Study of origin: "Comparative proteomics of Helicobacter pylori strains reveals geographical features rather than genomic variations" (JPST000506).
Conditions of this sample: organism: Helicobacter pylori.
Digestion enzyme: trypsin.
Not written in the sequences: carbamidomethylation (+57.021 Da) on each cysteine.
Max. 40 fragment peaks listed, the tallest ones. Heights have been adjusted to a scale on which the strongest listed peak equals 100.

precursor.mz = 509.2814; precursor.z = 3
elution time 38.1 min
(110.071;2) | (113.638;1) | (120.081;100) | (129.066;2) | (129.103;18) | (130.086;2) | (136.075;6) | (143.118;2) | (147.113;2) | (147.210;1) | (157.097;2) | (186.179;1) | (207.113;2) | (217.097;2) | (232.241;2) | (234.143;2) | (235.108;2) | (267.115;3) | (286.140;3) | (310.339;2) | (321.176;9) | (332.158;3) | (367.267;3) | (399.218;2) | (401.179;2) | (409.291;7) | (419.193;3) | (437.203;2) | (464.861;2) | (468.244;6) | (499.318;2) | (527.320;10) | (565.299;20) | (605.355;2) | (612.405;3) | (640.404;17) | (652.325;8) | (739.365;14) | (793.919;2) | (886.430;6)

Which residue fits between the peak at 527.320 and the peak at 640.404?
Gap: 113.084 | Match: leucine or isoleucine (L/I) | Residue mass: 113.084

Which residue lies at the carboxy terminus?
Lysine, symbol K.

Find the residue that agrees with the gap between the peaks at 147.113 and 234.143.
The distance between the peaks is 87.030, which fits the residue mass of serine (S), 87.032.

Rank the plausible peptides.
1) KLDLGIFSSPFSSK, 0.99

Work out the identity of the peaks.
[(120.081, "Imm-F"), (129.103, "y1-H2O"), (130.086, "y1-NH3"), (147.113, "y1"), (207.113, "internal-FS-CO"), (217.097, "internal-FS-H2O"), (234.143, "y2"), (235.108, "internal-FS"), (286.140, "internal-DLG"), (321.176, "y3"), (332.158, "internal-SPF"), (419.193, "internal-FSSP"), (468.244, "y4"), (527.320, "b5"), (565.299, "y5"), (612.405, "a6"), (640.404, "b6"), (652.325, "y6"), (739.365, "y7"), (886.430, "y8")]

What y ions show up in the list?
y1, y2, y3, y4, y5, y6, y7 and y8.

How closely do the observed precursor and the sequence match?
The m/z calculates to 509.2802, so the error is +2.3 ppm.